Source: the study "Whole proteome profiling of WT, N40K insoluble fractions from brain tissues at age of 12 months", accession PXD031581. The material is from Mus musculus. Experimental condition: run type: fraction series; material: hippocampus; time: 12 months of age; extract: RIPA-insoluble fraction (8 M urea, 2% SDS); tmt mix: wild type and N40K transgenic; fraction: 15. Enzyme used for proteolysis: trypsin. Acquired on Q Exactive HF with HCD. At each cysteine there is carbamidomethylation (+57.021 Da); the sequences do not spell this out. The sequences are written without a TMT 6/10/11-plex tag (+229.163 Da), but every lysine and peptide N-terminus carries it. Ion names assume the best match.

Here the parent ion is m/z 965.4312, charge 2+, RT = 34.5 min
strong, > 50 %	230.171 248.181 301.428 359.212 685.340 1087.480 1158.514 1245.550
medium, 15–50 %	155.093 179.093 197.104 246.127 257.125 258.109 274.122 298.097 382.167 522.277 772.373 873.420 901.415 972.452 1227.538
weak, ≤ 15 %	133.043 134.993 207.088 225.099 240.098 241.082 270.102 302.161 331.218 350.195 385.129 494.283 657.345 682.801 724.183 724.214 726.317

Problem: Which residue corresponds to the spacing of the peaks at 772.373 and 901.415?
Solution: The gap amounts to 129.042; the matching residue is glutamate (E) at residue mass 129.043.

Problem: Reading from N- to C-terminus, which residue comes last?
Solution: Glutamine (Q).

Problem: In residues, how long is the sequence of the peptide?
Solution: 14 residues long.

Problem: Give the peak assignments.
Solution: 359.21 b1 +E | 522.28 b2 +Y | 685.34 b3 +Y | 772.37 b4 +S | 901.42 b5 +E | 972.45 b6 +A | 1087.48 b7 +D | 1158.51 b8 +A | 1245.55 b9 +S | 257.13 y2-H2O | 258.11 y2-NH3 | 1227.54 b9-H2O | 682.80 b10-H2O²⁺ | 331.22 a1 | 494.28 a2 | 657.35 a3 | 873.42 a5 | 197.10 int(SH-CO) | 207.09 int(SH-H2O) | 225.10 int(SH) | 246.13 int(CI-CO) | 270.10 int(HC-CO) | 274.12 int(CI) | 298.10 int(HC) | 385.13 int(SHC) | 133.04 imm C(cam) | 230.17 cleaved tag

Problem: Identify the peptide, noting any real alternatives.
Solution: EYYSEADASHCIQQ
Assignment confidence: confident
Runners-up: none close

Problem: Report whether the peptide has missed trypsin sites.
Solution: No missed cleavages.

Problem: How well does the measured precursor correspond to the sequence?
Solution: Theory gives m/z 965.4279; the error is then +3.4 ppm.

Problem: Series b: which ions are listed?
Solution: b1, b2, b3, b4, b5, b6, b7, b8 and b9.